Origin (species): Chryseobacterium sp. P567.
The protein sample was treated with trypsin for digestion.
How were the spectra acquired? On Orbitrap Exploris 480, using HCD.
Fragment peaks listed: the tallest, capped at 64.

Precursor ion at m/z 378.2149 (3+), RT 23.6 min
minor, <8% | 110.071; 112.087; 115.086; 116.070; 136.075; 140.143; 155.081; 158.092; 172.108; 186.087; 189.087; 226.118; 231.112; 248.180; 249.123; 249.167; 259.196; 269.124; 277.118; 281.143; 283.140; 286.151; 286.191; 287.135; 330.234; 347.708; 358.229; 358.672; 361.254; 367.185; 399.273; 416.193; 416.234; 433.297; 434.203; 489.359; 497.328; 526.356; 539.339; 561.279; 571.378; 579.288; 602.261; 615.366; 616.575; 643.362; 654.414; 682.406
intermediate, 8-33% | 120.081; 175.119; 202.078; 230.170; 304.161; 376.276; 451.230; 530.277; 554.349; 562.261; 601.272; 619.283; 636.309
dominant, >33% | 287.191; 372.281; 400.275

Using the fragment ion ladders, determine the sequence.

The precursor at m/z 378.2149, charge 3+, has a neutral mass of 1131.623 Da.

Series: y; read from: C-terminus; start: water plus a proton (19.018):
y1 175.119: +156.101 = R
y2 304.161: +129.042 = E
y3 451.230: +147.069 = F
y4 579.288: +128.058 = Q
y5 636.309: +57.021 = G
Going from the last y ion to the whole peptide (MH+): 496.32 = a gap, not read here

b series from the N-terminal end, starting value H+ (1.007):
b1 287.191: +286.184 = G with the terminal +229.16
b2 400.275: +113.084 = L/I
b3 497.328: +97.053 = P
b4 554.349: +57.021 = G
b5 682.406: +128.057 = Q
End of the b ladder to MH+ - H2O: 432.21 = a gap, not read here

Calculated mass 1131.624 Da; matched peptide (tmt)-GLPGQFER. These steps cannot tell L from I.

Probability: 0.99
Annotation:
112.087: imm R-NH3
120.081: imm F
155.081: internal-PG
158.092: y1-NH3
175.119: y1
186.087: internal-GQ
226.118: y3²⁺
230.170: tag ion
249.123: internal-FE-CO
259.196: a1
277.118: internal-FE
281.143: y4-H2O²⁺
283.140: internal-PGQ
286.151: y2-H2O
287.135: y2-NH3
287.191: b1
304.161: y2
358.672: y6-NH3²⁺
367.185: y6²⁺
372.281: a2
400.275: b2
434.203: y3-NH3
451.230: y3
497.328: b3
526.356: a4
554.349: b4
561.279: y4-H2O
562.261: y4-NH3
579.288: y4
619.283: y5-NH3
636.309: y5
654.414: a5
682.406: b5